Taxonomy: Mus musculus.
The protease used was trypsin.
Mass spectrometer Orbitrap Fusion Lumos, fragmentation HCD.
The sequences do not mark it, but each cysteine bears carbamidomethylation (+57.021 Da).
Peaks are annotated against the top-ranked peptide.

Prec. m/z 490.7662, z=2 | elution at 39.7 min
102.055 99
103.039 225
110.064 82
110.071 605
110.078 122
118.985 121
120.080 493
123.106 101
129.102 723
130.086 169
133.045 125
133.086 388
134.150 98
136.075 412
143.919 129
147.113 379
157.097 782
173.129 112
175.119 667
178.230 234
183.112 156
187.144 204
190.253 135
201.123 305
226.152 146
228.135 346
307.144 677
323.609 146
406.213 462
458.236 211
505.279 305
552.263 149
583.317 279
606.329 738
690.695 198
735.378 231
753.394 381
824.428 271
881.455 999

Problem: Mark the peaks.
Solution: 120.080 -> immonium F, 129.102 -> a2, 130.086 -> y1-NH3, 133.045 -> immonium C(cam), 147.113 -> y1, 157.097 -> b2, 173.129 -> int(TV-CO), 183.112 -> int(TV-H2O), 201.123 -> int(TV), 228.135 -> b3, 307.144 -> y2, 406.213 -> y3, 458.236 -> b5-H2O, 505.279 -> y4, 606.329 -> y5, 735.378 -> y6-H2O, 753.394 -> y6, 824.428 -> y7, 881.455 -> y8

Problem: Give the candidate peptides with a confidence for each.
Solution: VGAFTVVCK
Confidence: 0.99

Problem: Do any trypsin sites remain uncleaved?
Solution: Missed cleavages: none.

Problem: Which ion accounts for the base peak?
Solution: The signal at m/z 881.455 corresponds to y8, namely the last 8 residues (GAFTVVCK), charge 1+.

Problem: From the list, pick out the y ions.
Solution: y1, y2, y3, y4, y5, y6, y7 and y8.